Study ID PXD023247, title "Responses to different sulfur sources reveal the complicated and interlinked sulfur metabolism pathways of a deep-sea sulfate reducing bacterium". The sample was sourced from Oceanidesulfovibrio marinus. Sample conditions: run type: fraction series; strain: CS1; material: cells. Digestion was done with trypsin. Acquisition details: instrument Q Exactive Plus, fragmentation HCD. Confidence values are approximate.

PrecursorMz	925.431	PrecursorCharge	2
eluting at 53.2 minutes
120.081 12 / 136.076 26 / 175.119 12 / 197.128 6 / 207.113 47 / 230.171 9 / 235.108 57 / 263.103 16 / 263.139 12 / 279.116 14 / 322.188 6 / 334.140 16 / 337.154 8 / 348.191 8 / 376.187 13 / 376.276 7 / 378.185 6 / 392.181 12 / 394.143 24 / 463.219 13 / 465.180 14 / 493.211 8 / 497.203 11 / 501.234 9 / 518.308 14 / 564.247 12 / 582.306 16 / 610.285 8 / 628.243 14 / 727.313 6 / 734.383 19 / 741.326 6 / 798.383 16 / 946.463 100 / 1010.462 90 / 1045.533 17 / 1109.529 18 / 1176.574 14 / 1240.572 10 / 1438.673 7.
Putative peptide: AYIDFMVPDTDLM(+15.99)FR - 0.99
Modifications: oxidation on M13; Elemental formula: C84H124N18O25S2; Theoretical neutral mass: 1848.8426 Da; Explained intensity: 84%; Cleavages seen: 10 of 14; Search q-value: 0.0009; Source protein: Outer membrane homotrimeric porin (DQK91_00960, A0A6P1ZL49); Stretches of unproven order: A1-Y2, P8-D9, T10-D11, L12-M13
Fragment annotation:
- 175.119: y1
- 322.188: y2
- 582.306: y4
- 798.383: y6
- 1010.462: y8
- 1109.529: y9
- 1240.572: y10
- 235.108: b2
- 348.191: b3
- 463.219: b4
- 610.285: b5
- 741.326: b6
- 518.308: y4-CH4SO
- 734.383: y6-CH4SO
- 946.463: y8-CH4SO
- 1045.533: y9-CH4SO
- 1176.574: y10-CH4SO
- 1438.673: y12-CH4SO
- 207.113: a2
- 197.128: VP internal
- 263.103: DF internal
- 279.116: FM internal
- 376.187: IDF internal
- 378.185: FMV internal
- 392.181: YID internal
- 394.143: DFM internal
- 493.211: DFMV internal
- 120.081: imm F
- 136.076: imm Y